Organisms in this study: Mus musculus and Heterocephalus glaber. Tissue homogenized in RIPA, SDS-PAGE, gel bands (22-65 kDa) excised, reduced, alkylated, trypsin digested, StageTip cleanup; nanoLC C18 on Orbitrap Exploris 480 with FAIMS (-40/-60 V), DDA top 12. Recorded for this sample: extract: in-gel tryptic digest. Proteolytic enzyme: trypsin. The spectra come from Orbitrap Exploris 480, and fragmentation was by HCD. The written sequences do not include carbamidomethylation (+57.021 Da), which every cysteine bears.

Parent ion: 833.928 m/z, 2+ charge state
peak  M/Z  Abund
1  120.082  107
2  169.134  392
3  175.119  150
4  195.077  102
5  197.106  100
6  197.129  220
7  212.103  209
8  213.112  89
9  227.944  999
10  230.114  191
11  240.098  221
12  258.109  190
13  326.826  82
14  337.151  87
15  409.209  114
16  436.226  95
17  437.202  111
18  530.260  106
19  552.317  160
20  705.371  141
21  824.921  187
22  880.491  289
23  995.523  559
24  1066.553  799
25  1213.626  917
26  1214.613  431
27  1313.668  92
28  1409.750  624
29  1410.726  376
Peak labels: y1 +R at 175.119 | y4 +YTL at 552.317 | y7 +TNL at 880.491 | y8 +D at 995.523 | y9 +A at 1066.553 | y10 +F at 1213.626 | y12 +PV at 1409.750 | y12^2 at 705.371 | b2 +QE at 258.109 | b2-18 at 240.098 | b3-18 at 337.151 | b4-18 at 436.226 | b4-17 at 437.202 | a2 at 230.114 | precursor-18^2 at 824.921 | PV-28 internal at 169.134 | PV internal at 197.129 | PVFAD internal at 530.260 | immonium F at 120.082
Candidates, best first:
* QEPVFADTNLYTLR - almost certain
Elemental formula: C75H115N19O24; Explained intensity: 68%; Backbone bonds with an ion: 7 of 13; Observed mass: 1665.841 Da